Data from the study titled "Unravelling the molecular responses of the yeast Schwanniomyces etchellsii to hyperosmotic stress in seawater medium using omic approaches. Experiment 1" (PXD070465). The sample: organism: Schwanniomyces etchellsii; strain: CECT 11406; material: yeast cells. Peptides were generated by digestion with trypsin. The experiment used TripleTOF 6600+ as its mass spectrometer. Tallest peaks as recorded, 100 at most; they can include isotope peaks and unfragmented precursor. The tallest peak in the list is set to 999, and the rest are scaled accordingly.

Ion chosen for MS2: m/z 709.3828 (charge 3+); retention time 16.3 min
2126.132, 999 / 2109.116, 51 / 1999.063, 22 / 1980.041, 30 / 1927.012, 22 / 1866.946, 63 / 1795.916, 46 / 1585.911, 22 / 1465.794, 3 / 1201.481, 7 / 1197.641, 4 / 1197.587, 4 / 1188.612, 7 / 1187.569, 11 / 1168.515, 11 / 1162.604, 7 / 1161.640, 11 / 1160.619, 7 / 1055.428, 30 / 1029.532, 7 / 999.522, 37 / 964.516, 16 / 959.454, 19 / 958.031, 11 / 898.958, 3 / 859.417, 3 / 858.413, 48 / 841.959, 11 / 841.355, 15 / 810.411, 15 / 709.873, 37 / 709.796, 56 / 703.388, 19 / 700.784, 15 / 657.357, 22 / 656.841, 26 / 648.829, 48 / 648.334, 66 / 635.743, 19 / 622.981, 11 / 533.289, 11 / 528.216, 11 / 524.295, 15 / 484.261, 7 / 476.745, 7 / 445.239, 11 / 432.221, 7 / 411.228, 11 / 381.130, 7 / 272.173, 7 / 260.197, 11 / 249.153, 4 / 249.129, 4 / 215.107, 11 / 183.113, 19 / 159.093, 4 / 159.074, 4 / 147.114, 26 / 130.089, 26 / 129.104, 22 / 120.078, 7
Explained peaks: y1 +K = 147.114; y2 +I = 260.197; y5 +SDA = 533.289; y9 = 964.516; y11 +PV = 1160.619; y18 = 1927.012; y19++ +A = 999.522; b5 = 445.239; b8 +HLD = 810.411; b17 = 1795.916; b18 +A = 1866.946; b19 +I = 1980.041; y1-H2O = 129.104; y1-NH3 = 130.089; b2-NH3 = 183.113; b3-H2O++ = 120.078; p-H2O+++ = 703.388; p = 2126.132
Putative peptide: KAGSTHLDRPVFANVSDAIK
Confidence: 90%
Monoisotopic mass: 2125.1280 Da
Backbone bonds with an ion: 10 of 19
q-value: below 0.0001